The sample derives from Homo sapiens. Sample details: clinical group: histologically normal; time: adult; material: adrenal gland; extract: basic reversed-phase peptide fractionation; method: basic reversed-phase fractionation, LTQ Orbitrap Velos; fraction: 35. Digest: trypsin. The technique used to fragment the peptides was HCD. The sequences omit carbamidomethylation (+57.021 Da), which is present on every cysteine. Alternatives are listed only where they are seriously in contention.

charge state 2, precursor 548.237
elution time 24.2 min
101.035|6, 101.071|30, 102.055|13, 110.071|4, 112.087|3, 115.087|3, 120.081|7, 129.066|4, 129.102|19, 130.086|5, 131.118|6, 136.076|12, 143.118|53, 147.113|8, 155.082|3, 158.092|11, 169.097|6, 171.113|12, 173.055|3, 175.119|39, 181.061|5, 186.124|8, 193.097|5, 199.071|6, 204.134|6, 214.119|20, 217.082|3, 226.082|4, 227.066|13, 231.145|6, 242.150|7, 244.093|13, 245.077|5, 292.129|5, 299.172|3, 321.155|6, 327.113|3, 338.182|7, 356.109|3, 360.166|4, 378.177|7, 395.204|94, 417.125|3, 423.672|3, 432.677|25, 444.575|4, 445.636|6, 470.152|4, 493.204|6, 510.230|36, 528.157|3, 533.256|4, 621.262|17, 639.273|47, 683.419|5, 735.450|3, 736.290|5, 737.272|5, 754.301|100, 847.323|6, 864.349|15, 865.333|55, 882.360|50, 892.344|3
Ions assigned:
175.119	y1 +R
338.182	y2 +Y
395.204	y3 +G
510.230	y4 +D
639.273	y5 +E
754.301	y6 +D
882.360	y7 +Q
101.035	b1 +(carb)-G
214.119	b2 +L
158.092	y1-NH3
321.155	y2-NH3
378.177	y3-NH3
493.204	y4-NH3
621.262	y5-H2O
736.290	y6-H2O
737.272	y6-NH3
864.349	y7-H2O
865.333	y7-NH3
432.677	y7-H2O²⁺
186.124	a2
173.055	int DG
217.082	int DE-CO
227.066	int DE-H2O
242.150	int LQ
244.093	int QD
245.077	int DE
417.125	int DEDG
101.071	immonium Q
102.055	immonium E
112.087	immonium R-NH3
136.076	immonium Y
Best hit: (carb)-GLQDEDGYR [very high]
PTMs: carbamylation on the N-terminus
Elemental formula: C44H66N14O19
Monoisotopic mass: 1094.4629 Da
Matched intensity: 75%
Precursor neutral mass: 1094.459 Da
Order taken from the database: none